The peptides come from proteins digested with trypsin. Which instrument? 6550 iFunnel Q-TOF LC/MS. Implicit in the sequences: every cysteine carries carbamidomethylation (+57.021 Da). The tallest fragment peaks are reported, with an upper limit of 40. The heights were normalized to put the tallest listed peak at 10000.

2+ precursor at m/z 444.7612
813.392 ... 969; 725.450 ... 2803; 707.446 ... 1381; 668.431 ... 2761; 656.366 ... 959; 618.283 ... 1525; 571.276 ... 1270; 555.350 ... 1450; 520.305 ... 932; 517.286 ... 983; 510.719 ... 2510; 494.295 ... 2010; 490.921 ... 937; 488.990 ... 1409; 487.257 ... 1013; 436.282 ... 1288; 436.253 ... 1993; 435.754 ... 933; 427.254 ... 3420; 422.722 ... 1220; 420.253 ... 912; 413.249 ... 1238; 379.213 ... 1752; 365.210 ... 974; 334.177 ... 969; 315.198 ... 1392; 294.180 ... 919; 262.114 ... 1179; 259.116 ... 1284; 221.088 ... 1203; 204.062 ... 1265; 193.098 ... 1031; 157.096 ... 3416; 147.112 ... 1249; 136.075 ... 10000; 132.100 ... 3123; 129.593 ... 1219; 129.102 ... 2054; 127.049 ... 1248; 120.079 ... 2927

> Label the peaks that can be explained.
132.100 is y(1), 136.075 is Y immonium, 193.098 is a(2), 221.088 is b(2), 334.177 is b(3), 379.213 is b(7)++, 427.254 is y(4), 435.754 is prec-H2O++, 436.253 is prec-NH3++, 555.350 is y(5), 656.366 is b(6), 668.431 is y(6), 707.446 is y(7)-H2O, 725.450 is y(7)

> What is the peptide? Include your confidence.
1) YGLKPPTL (prob. 0.99)

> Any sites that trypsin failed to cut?
There are none.

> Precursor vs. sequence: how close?
Referenced to the computed m/z of 444.7631, the error is -4.3 ppm.